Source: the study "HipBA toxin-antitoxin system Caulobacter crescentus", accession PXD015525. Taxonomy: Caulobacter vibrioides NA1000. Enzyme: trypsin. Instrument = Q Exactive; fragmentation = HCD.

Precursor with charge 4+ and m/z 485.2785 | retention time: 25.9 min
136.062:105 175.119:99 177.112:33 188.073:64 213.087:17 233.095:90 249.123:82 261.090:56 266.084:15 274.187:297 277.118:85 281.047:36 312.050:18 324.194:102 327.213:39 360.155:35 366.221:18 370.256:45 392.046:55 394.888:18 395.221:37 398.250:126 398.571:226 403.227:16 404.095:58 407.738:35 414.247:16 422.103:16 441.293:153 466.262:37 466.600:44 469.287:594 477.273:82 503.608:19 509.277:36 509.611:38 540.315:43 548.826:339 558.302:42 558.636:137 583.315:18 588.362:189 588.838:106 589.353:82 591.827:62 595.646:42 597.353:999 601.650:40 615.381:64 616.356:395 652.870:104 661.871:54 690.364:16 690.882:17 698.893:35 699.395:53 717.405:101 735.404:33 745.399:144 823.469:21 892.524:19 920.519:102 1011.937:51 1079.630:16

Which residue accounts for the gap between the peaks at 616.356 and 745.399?
That is a gap of 129.043, so it matches glutamate (E) (residue mass 129.043).

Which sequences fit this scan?
1. RVAAAFEPPLRDLVEVR, probability 99%

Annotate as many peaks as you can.
175.119 is y(1), 249.123 is internal FE-CO, 274.187 is y(2), 277.118 is internal FE, 327.213 is b(3), 366.221 is y(9)^3+, 370.256 is a(4), 398.250 is b(4), 398.571 is y(10)^3+, 403.227 is y(3), 441.293 is a(5), 469.287 is b(5), 540.315 is y(9)-NH3^2+, 548.826 is y(9)^2+, 588.362 is a(6), 588.838 is y(10)-NH3^2+, 597.353 is y(10)^2+, 615.381 is y(5), 616.356 is b(6), 652.870 is y(11)-H2O^2+, 661.871 is y(11)^2+, 717.405 is a(7), 735.404 is y(12)^2+, 745.399 is b(7)

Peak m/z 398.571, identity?
Ion y(10)^3+ is the peak at m/z 398.571: the last 10 residues (PPLRDLVEVR), charge 3+.